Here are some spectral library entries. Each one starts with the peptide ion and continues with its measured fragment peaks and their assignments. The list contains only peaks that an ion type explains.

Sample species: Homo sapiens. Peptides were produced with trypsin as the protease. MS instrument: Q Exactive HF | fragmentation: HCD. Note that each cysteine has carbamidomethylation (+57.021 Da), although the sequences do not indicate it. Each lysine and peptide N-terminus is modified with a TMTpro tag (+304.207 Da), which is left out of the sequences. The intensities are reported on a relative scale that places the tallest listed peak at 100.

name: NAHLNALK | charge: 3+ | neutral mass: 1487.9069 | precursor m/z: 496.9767
#Peak m/z	relative abundance	ion
110.0717	100	Imm-H
158.0927	3	int. NA-CO
181.1086	2	int. AH-CO
186.0876	3	int. NA
209.1035	3	int. AH
223.1558	2	int. HL-CO
228.1346	5	int. LN
251.1506	3	int. HL
299.1718	4	int. LNA
305.2145	11	whole tag
314.1804	34	b3²⁺
322.1866	1	int. AHL
365.1945	1	int. HLN
370.7228	7	b4²⁺
419.2270	1	b5-NH3²⁺
419.2579	22	b1
427.7439	21	b5²⁺
436.2311	2	int. AHLN
451.3204	42	y1
462.3001	12	a2
463.2629	5	b6²⁺
490.2950	72	b2
564.4047	18	y2
599.3593	10	a3
627.3542	19	b3
635.4422	14	y3
732.4599	2	y4-NH3
740.4404	1	b4
749.4854	15	y4
854.4820	2	b5
862.5715	4	y5
925.5183	3	b6
//
Confidence in the match: firm, 99%

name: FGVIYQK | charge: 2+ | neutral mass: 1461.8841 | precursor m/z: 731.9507
#Peak m/z	relative abundance	ion
101.0717	6	Imm-Q
120.0812	21	Imm-F
136.0761	17	Imm-Y
305.2148	65	whole tag
424.2888	22	a1
451.3209	100	y1
452.2830	45	b1
509.3053	42	b2
561.3690	4	y2-H2O
562.3512	7	y2-NH3
579.3799	33	y2
608.3740	79	b3
693.4620	8	a4
721.4584	69	b4
742.4440	56	y3
855.5294	26	y4
884.5211	24	b5
954.5887	3	y5
1011.6217	17	y6
1012.5818	17	b6
//
Confidence in the match: firm, 99%

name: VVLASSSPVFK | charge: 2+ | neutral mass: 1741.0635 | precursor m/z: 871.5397
#Peak m/z	relative abundance	ion
305.2148	40	whole tag
376.2883	31	a1
404.2833	100	b1
451.3206	66	y1
475.3580	5	a2
503.3520	68	b2
588.4428	5	a3
598.3897	52	y2
616.4367	53	b3
659.4779	2	a4
687.4737	41	b4
697.4620	3	y3
756.4955	6	b5-H2O
774.5058	18	b5
794.5120	73	y4
843.5280	11	b6-H2O
861.5402	11	b6
881.5452	18	y5
920.5795	5	a7
930.5602	27	b7-H2O
948.5699	20	b7
968.5754	15	y6
1027.6157	2	b8-H2O
1055.6083	23	y7
1126.6461	20	y8
1144.6917	12	b9
1239.7310	18	y9
1291.7603	5	b10
1338.7976	15	y10
//
Confidence in the match: firm, 99%